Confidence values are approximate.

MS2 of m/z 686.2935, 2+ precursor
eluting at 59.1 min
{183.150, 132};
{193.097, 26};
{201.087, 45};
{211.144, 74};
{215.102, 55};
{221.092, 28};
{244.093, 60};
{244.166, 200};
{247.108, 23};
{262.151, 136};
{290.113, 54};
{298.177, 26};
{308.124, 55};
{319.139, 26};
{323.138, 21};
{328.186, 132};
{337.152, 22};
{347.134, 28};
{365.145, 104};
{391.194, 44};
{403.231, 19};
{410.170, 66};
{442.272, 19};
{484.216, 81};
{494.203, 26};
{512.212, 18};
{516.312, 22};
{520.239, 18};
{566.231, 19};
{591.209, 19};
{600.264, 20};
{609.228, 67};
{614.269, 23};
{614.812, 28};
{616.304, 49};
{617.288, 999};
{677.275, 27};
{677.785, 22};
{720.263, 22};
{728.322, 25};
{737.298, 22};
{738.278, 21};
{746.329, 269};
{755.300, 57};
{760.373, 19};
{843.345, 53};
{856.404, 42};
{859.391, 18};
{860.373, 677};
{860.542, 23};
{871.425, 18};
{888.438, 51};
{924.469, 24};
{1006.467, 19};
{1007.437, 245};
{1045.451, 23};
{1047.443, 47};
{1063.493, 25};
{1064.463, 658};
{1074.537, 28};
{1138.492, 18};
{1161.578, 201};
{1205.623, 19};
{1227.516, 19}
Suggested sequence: SGYGFNEPEQ(+0.98)SR (0.99)
Modified residues: deamidation on Q10
Calculated mass: 1370.5739 Da
Precursor mass error: -1.0 ppm
Explained intensity: 72%
Backbone bonds with an ion: 9 of 11
Protein match: DBIRD complex subunit ZNF326 (ZNF326, Q5BKZ1)
Species: Homo sapiens
Residues the ladder does not order: S1-G2, S11-R12
Fragment assignments: {"y2": 262.151, "y3": 391.194, "y4": 520.239, "y5": 617.288, "y6": 746.329, "y7": 860.373, "y8": 1007.437, "y9": 1064.463, "y10": 1227.516, "y10(2+)": 614.269, "b3": 308.124, "b4": 365.145, "b5": 512.212, "b7": 755.300, "y5-NH3": 600.264, "y6-H2O": 728.322, "y7-NH3": 843.345, "y9-NH3": 1047.443, "b3-H2O": 290.113, "b4-H2O": 347.134, "b5-H2O": 494.203, "b6-NH3": 609.228, "b7-H2O": 737.298, "b7-NH3": 738.278, "a4": 337.152, "a5": 484.216, "precursor-NH3(2+)": 677.785, "int GY-CO": 193.097, "int GY": 221.092, "int NE": 244.093, "int GFN": 319.139}

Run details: The analysed material came from Homo sapiens. Recorded for this sample: run type: fraction series; material: cell lysate tryptic digest; method: 2D SCX-RP UHPLC-MS/MS, long gradients; fraction: SCX 10 mM salt step. Proteins were cut into peptides with trypsin. Frag. method: HCD.